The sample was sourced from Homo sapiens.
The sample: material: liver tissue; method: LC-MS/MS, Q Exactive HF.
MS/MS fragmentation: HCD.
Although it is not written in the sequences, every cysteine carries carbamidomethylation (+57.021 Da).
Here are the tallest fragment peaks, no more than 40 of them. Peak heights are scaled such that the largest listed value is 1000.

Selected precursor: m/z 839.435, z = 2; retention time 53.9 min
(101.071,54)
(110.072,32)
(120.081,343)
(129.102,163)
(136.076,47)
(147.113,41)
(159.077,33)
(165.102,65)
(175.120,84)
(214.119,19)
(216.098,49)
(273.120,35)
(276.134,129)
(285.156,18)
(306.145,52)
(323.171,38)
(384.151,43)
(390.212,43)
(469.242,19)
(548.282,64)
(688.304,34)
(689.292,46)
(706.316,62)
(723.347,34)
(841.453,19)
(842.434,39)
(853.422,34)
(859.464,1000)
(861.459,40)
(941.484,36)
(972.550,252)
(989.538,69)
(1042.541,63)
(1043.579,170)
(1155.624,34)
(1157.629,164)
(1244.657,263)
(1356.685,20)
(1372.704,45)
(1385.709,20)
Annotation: y9 at 859.464, immonium F at 120.081, y13 at 1244.657, y10 at 972.550, y11 at 1043.579, y12 at 1157.629, FQ internal at 276.134, y1 at 175.120, y6 at 548.282, b7 at 706.316, immonium Q at 101.071, b3 at 306.145, QS internal at 216.098, b7-NH3 at 689.292, y14 at 1372.704, y4 at 390.212, y9-NH3 at 842.434, SNA internal at 273.120, b7-H2O at 688.304, b2 at 159.077, y9-H2O at 841.453
Peptide candidates:
1. SAFQSNALPTLSASGAR (0.99)
Formula: C71H116N22O25
Theoretical neutral mass: 1676.8482 Da
Bonds covered: 10 of 16
Source protein: TBC1 domain family member 15 (TBC1D15, Q8TC07)
Protein's organism: Homo sapiens
Residues the ladder does not order: S1-A2, P9-L11, S12-A13, S14-A16